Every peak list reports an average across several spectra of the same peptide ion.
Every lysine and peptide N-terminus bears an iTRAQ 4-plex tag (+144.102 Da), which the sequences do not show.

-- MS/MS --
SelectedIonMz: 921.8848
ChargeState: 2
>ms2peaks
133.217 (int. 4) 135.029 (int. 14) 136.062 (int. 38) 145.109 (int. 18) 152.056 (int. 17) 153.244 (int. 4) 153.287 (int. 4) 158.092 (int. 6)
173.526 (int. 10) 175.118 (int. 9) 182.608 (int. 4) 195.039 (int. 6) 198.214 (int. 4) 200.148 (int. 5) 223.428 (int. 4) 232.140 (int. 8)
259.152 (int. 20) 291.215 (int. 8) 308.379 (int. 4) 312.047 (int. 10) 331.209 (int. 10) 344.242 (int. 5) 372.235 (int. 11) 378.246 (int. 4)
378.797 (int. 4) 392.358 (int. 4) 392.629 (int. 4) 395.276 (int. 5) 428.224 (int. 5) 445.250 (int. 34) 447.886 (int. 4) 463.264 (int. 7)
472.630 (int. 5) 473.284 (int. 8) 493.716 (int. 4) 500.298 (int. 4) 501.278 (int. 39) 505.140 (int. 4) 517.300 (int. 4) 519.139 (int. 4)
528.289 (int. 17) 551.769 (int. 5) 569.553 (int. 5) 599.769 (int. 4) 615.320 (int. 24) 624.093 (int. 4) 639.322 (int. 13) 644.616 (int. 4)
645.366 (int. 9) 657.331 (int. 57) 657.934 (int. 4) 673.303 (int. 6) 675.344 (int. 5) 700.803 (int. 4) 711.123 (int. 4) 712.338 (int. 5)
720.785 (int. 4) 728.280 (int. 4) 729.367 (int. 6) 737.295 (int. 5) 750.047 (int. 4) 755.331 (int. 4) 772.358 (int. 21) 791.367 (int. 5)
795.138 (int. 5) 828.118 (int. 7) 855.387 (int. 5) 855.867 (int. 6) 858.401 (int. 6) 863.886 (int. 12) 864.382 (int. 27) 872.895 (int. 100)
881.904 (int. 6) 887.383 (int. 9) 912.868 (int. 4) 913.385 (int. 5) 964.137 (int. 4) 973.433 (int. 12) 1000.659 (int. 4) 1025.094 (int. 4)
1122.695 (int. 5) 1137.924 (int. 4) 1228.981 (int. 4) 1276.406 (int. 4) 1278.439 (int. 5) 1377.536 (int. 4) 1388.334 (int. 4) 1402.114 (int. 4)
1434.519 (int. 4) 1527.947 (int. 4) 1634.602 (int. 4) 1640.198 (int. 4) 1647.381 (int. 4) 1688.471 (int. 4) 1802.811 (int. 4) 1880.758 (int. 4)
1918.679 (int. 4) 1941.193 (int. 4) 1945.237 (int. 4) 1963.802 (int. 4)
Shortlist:
1) NLENNEDDET[Phospho]NVGR: near certain
Formula: C66[13C]3H112N22[15N]O34P; Matched intensity: 50%; Residues the ladder does not order: D8-T10
Labelled peaks:
| m/z | ion |
|---|---|
| 872.895 | parent-H3PO4++ |
| 657.331 | y6-H3PO4 |
| 501.278 | b3 |
| 445.250 | y4 |
| 615.320 | b4 |
| 772.358 | y7-H3PO4 |
| 259.152 | b1 |
| 145.109 | cleaved tag |
| 528.289 | y5-H3PO4 |
| 973.433 | b7 |
| 372.235 | b2 |
| 331.209 | y3 |
| 175.118 | y1 |
| 887.383 | y8-H3PO4 |
| 232.140 | y2 |
| 473.284 | a3 |
| 729.367 | b5 |
| 158.092 | y1-NH3 |
| 858.401 | b6 |
| 712.338 | b5-NH3 |
| 913.385 | parent-H2O++ isotope |
| 344.242 | a2 |
| 428.224 | y4-NH3 |
| 737.295 | y6-H2O |
| 912.868 | parent-H2O++ |

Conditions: The sample was prepared from Plasmodium falciparum. Fragmentation used: HCD.